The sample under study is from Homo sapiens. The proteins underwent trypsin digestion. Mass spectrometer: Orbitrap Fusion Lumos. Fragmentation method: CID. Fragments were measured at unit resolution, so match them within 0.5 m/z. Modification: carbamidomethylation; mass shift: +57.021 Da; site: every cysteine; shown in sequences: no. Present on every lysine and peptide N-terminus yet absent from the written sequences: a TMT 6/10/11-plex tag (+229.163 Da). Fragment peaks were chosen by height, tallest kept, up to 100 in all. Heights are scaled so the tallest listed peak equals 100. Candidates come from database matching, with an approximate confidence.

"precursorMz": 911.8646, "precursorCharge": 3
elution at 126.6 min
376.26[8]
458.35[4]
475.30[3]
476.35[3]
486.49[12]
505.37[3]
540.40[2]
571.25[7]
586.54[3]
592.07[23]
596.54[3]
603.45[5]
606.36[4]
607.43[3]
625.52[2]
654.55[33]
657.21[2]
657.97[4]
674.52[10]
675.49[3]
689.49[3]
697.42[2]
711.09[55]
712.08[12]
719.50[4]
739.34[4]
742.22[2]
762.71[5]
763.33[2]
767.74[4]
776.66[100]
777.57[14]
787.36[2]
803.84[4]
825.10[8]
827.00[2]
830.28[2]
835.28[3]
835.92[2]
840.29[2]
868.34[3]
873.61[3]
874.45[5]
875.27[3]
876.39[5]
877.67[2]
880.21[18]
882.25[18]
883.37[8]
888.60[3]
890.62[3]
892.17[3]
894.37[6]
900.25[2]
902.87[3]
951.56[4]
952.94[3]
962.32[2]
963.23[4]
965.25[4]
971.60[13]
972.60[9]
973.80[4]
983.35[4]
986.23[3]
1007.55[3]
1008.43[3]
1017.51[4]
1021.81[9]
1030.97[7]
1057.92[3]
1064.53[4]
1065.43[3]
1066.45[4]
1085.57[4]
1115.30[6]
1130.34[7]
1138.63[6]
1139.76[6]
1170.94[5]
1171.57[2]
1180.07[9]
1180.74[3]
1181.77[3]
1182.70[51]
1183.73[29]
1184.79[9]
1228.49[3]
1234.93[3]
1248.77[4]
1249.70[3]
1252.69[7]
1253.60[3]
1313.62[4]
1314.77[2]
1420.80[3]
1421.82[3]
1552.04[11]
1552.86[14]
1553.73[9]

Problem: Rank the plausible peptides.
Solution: KLESYLDLMPNPSLAQVK
P(correct): 99%
Other possibilities: none

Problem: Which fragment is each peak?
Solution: 376.26 (y1) | 475.30 (y2) | 603.45 (y3) | 674.52 (y4) | 971.60 (y7) | 486.49 (y7²⁺) | 1085.57 (y8) | 1182.70 (y9) | 592.07 (y9²⁺) | 1017.51 (y16²⁺) | 654.55 (b7²⁺) | 1420.80 (b8) | 711.09 (b8²⁺) | 1552.04 (b9) | 776.66 (b9²⁺) | 825.10 (b10²⁺) | 882.25 (b11²⁺) | 1180.07 (b17²⁺) | 458.35 (y2-NH3) | 1021.81 (b14-H2O²⁺) | 675.49 (y4 M+1) | 972.60 (y7 M+1) | 1183.73 (y9 M+1) | 1421.82 (b8 M+1) | 1552.86 (b9 M+1)

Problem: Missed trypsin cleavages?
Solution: 1, C-terminal to K1.

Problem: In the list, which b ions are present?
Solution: b7, b8, b9, b10, b11 and b17.

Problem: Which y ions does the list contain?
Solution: y1, y2, y3, y4, y7, y8, y9 and y16.

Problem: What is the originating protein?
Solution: HAUS augmin-like complex subunit 1 (HAUS1, Q96CS2), residues 237 to 254.